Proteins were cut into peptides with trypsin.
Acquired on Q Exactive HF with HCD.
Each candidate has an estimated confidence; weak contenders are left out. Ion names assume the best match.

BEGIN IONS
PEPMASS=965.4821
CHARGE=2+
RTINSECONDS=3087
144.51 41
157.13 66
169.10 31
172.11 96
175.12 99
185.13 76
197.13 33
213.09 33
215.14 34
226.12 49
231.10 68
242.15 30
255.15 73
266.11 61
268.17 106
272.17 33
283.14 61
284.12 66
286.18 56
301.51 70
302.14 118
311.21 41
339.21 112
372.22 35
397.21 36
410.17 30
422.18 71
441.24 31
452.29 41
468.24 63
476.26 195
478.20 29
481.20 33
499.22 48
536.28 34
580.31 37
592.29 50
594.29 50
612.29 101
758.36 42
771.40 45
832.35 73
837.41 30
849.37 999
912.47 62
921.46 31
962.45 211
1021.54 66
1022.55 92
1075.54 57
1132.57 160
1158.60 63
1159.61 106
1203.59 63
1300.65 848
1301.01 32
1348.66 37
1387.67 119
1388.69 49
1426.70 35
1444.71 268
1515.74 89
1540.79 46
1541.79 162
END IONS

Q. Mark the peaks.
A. 849.37 is y7 | 1300.65 is y12 | 1444.71 is y14 | 962.45 is y8 | 1132.57 is y10 | 1387.67 is y13 | 302.14 is int(TEA) | 339.21 is int(PAGL) | 268.17 is b3-H2O | 612.29 is b7-H2O | 175.12 is y1 | 1515.74 is y15 | 185.13 is b2 | 832.35 is y7-NH3 | 422.18 is y3 | 231.10 is int(TE) | 157.13 is a2 | 284.12 is int(TEA-H2O) | 1203.59 is y11 | 468.24 is b5-H2O | 1075.54 is y9 | 286.18 is b3 | 592.29 is y5 | 226.12 is int(PAG) | 452.29 is int(PAGLI) | 397.21 is b4-H2O | 1426.70 is y14-H2O | 215.14 is int(LT) | 213.09 is int(TE-H2O) | 197.13 is int(LT-H2O) | 169.10 is int(PA) | 837.41 is b10-H2O | 242.15 is int(AGL)

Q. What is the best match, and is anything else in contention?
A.
1. ALTEAGSPAGLIPC[Carbamidomethyl]GLSC[Carbamidomethyl]R	high

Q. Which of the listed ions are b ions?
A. b2 and b3.